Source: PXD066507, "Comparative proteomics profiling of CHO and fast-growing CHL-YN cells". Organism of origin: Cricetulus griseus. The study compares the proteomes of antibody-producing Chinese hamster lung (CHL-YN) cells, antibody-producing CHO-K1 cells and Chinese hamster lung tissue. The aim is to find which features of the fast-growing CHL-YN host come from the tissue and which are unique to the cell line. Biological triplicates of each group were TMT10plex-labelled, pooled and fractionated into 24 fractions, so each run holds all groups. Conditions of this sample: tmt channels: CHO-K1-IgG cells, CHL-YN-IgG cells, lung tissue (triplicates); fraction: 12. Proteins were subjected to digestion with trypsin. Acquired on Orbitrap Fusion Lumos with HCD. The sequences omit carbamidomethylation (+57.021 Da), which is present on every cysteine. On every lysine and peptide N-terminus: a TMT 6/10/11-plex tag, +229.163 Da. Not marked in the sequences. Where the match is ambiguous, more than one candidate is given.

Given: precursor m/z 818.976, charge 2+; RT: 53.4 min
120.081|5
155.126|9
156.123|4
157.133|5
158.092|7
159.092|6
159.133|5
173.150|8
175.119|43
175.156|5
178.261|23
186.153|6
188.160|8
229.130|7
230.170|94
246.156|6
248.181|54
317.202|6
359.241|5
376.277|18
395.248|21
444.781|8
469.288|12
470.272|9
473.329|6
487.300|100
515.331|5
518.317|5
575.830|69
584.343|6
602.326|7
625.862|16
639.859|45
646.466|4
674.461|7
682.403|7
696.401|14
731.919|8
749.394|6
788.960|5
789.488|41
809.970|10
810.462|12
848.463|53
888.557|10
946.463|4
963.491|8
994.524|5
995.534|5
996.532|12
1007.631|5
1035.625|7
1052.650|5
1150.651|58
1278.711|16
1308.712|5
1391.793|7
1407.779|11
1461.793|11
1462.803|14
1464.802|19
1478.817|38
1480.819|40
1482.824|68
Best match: SKDVFDQLAR
Match probability: 99%
Lower-ranked matches: nothing close
Modifications: only the fixed ones
Formula: C67[13C]8H123N17[15N]2O21
Calculated monoisotopic mass: 1635.9350 Da
Share of listed intensity explained: 60%
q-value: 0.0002
Interpreted peaks: 120.081 (imm F) | 158.092 (y1-NH3) | 175.119 (y1) | 229.130 (y2-NH3) | 230.170 (tag ion) | 246.156 (y2) | 317.202 (b1) | 359.241 (y3) | 469.288 (y4-H2O) | 470.272 (y4-NH3) | 487.300 (y4) | 518.317 (b5++) | 575.830 (b6++) | 602.326 (y5) | 639.859 (b7++) | 646.466 (a2) | 674.461 (b2) | 696.401 (b8++) | 731.919 (b9++) | 749.394 (y6) | 789.488 (b3) | 809.970 (parent-H2O++) | 810.462 (parent-NH3++) | 848.463 (y7) | 888.557 (b4) | 946.463 (y8-NH3) | 963.491 (y8) | 1007.631 (a5) | 1035.625 (b5) | 1150.651 (b6) | 1278.711 (b7) | 1391.793 (b8)